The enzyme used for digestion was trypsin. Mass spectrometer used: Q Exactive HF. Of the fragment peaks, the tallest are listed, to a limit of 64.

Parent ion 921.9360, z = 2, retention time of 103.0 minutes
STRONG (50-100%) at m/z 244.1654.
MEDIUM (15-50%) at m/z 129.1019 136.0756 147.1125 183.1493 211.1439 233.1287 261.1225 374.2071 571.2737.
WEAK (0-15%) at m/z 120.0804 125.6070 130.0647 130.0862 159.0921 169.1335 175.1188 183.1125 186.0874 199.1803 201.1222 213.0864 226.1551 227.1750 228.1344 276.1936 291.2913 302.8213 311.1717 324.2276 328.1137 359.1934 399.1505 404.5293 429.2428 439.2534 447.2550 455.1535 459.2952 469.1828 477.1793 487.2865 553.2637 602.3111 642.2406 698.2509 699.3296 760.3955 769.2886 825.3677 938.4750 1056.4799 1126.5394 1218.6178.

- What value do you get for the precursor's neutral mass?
  The m/z less the proton mass (1.00728), all multiplied by 2, is 1841.857 Da.

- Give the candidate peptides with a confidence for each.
  YPLIDGQGNWGAPDDPK (0.99)

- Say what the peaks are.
  129.1019 y1-18, 130.0862 y1-17, 136.0756 immonium Y, 147.1125 y1, 159.0921 immonium W, 183.1493 int PL-28, 186.0874 int GQ, 199.1803 int LI-28, 211.1439 int PL, 213.0864 int PD, 226.1551 y2-18, 227.1750 int LI, 233.1287 a2, 244.1654 y2, 261.1225 b2, 324.2276 int PLI, 328.1137 int PDD, 359.1934 y3, 374.2071 b3, 399.1505 int APDD, 439.2534 int PLID, 459.2952 a4, 487.2865 b4, 553.2637 y5-18, 571.2737 y5, 602.3111 b5, 699.3296 y7, 1056.4799 y10, 1126.5394 b10-18

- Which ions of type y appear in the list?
  y1, y2, y3, y5, y7 and y10.

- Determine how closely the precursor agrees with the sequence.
  Against the calculated m/z of 921.9365, the error is -0.5 ppm.

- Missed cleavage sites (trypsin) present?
  Zero missed sites.